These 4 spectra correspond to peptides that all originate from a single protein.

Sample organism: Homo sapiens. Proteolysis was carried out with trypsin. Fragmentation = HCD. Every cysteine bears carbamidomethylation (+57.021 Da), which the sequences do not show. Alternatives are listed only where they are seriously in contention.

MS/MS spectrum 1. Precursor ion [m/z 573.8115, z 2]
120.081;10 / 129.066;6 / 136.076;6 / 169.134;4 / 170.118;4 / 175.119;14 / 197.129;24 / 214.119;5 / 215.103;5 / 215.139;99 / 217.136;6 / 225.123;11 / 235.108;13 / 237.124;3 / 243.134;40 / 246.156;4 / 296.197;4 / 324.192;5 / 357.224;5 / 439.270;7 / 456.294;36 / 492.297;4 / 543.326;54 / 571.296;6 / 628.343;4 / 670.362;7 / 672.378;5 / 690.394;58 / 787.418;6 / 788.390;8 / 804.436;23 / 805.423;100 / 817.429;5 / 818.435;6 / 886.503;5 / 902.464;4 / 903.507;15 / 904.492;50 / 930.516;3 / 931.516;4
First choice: EIVN(deam)FSPIAR (very strong)
Matched peaks: immonium F at 120.081; y1+ at 175.119; int(VN(deam)) at 215.103; a2+ at 215.139; b2-H2O+ at 225.123; int(FS) at 235.108; b2+ at 243.134; y2+ at 246.156; b3-H2O+ at 324.192; y4-NH3+ at 439.270; y4+ at 456.294; y5+ at 543.326; y6-H2O+ at 672.378; y6+ at 690.394; y7-H2O+ at 787.418; b7+ at 788.390; y7+ at 805.423; y8+ at 904.492

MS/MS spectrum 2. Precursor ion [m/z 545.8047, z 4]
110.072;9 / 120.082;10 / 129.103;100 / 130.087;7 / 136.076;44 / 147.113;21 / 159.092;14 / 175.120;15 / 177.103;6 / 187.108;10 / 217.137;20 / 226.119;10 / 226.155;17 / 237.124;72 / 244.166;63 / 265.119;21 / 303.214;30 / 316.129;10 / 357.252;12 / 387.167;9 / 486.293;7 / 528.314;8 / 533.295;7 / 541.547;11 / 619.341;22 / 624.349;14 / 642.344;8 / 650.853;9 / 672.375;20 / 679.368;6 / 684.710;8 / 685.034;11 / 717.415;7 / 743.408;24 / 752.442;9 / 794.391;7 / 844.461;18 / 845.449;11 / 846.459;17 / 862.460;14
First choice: KKGFYKQDVNKTAWELPK (very strong)
Matched peaks: immonium F at 120.082; b2++ at 129.103; y1-NH3+ at 130.087; immonium Y at 136.076; y1+ at 147.113; immonium W at 159.092; y2-H2O+ at 226.155; y2+ at 244.166; int(WE) at 316.129; y3+ at 357.252; int(AWE) at 387.167; y4+ at 486.293; p-NH3++++ at 541.547; b5+ at 624.349; y11-NH3++ at 642.344; y11++ at 650.853; y5+ at 672.375; y17+++ at 684.710; y6+ at 743.408; b6+ at 752.442; y7+ at 844.461

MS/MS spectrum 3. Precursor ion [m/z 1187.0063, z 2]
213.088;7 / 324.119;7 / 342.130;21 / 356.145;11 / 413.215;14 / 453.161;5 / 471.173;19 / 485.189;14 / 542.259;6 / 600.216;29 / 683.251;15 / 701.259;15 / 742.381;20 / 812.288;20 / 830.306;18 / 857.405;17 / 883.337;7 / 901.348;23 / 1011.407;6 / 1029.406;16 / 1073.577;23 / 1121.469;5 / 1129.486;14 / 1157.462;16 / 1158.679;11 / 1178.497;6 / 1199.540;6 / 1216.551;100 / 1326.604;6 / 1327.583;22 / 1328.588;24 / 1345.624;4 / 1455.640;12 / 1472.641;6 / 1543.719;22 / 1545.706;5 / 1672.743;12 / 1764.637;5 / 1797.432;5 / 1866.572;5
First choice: DPEEETEAQQPFDDSLEHEK (very strong)
Matched peaks: b2+ at 213.088; b3-H2O+ at 324.119; b3+ at 342.130; int(PEE) at 356.145; y3+ at 413.215; b4-H2O+ at 453.161; b4+ at 471.173; int(PEEE) at 485.189; y4+ at 542.259; b5+ at 600.216; b6-H2O+ at 683.251; b6+ at 701.259; y6+ at 742.381; b7-H2O+ at 812.288; b7+ at 830.306; y7+ at 857.405; b8-H2O+ at 883.337; b8+ at 901.348; b9-H2O+ at 1011.407; b9+ at 1029.406; y19++ at 1129.486; b10+ at 1157.462; p-NH3++ at 1178.497; y10-NH3+ at 1199.540; y10+ at 1216.551; y11-H2O+ at 1326.604; y11-NH3+ at 1327.583; y11-NH3+ isotope at 1328.588; y12-NH3+ at 1455.640; y13+ at 1543.719; y14+ at 1672.743

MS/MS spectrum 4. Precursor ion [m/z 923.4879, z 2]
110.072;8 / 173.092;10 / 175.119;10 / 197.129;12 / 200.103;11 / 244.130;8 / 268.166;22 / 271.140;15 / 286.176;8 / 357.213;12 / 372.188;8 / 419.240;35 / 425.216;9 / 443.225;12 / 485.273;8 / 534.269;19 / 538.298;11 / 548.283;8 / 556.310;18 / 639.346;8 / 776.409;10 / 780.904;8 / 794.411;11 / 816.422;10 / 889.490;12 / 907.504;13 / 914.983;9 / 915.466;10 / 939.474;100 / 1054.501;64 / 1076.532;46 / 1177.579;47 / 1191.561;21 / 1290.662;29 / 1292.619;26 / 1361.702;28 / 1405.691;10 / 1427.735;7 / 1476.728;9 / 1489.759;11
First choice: LTAAQALTHPFFEPFR (very strong)
Matched peaks: immonium H at 110.072; int(TA) at 173.092; y1+ at 175.119; b2-H2O+ at 197.129; int(AQ) at 200.103; int(TAA) at 244.130; b3-H2O+ at 268.166; int(AAQ) at 271.140; b3+ at 286.176; b4+ at 357.213; int(TAAQ) at 372.188; y3+ at 419.240; b5+ at 485.273; b6-H2O+ at 538.298; y4+ at 548.283; b6+ at 556.310; y13++ at 780.904; y14++ at 816.422; b9-H2O+ at 889.490; b9+ at 907.504; y7+ at 939.474; y8+ at 1076.532; y9+ at 1177.579; y10+ at 1290.662; y11+ at 1361.702; b13+ at 1427.735; y12+ at 1489.759

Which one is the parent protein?
Mitogen-activated protein kinase 13 (MAPK13, O15264).

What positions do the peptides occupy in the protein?
KKGFYKQDVNKTAWELPK (6-23), LTAAQALTHPFFEPFR (297-312), DPEEETEAQQPFDDSLEHEK (313-332), EIVNFSPIAR (345-354).

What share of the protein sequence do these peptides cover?
That is 64 of 365 residues, so 18%.